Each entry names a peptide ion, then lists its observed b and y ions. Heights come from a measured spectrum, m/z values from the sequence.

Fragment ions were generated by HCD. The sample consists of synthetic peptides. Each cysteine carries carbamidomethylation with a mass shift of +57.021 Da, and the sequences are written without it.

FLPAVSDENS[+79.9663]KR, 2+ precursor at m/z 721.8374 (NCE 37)
175.119   100 = y1
261.160   38 = b2
303.214   58 = y2
358.213   9 = b3
507.716   10 = y8²⁺
591.761   13 = y10²⁺
828.325   16 = y6
915.357   60 = y7
1014.425   25 = y8
1182.515   15 = y10

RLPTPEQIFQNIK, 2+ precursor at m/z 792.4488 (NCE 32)
147.113   52 = y1
260.197   32 = y2
270.192   20 = b2
347.698   5 = b6²⁺
374.240   31 = y3
411.727   21 = b7²⁺
468.293   55 = b4
502.298   14 = y4
541.803   29 = b9²⁺
605.833   17 = b10²⁺
649.367   24 = y5
662.854   27 = b11²⁺
694.388   22 = b6
719.396   11 = b12²⁺
762.451   9 = y6
822.447   61 = b7
890.509   10 = y7
935.531   100 = b8
1082.599   64 = b9
1116.605   14 = y9
1210.658   49 = b10
1314.705   11 = y11
1324.701   70 = b11
1427.789   6 = y12
1437.785   19 = b12

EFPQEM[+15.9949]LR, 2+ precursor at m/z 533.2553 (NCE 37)
175.119   22 = y1
277.118   6 = b2
288.203   9 = y2
346.673   3 = y5²⁺
395.200   100 = y6²⁺
435.238   14 = y3
564.281   55 = y4
692.340   69 = y5
789.392   58 = y6

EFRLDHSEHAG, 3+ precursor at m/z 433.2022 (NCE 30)
147.076   94 = y2
284.135   42 = y3
319.138   37 = y6²⁺
399.698   40 = b6²⁺
413.178   15 = y4
433.194   88 = y8²⁺
443.214   27 = b7²⁺
500.210   63 = y5
507.736   46 = b8²⁺
576.265   60 = b9²⁺
584.778   19 = y10²⁺
637.269   13 = y6
661.330   100 = b5
798.389   15 = b6
885.421   17 = b7
1014.464   48 = b8

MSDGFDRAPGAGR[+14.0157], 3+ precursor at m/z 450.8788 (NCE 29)
189.135   2 = y1
219.080   5 = b2
236.137   2 = y5²⁺
349.706   11 = y7²⁺
374.215   2 = y4
407.220   5 = y8²⁺
471.267   7 = y5
480.754   5 = y9²⁺
509.265   53 = y10²⁺
542.305   4 = y6
566.778   45 = y11²⁺
610.294   100 = y12²⁺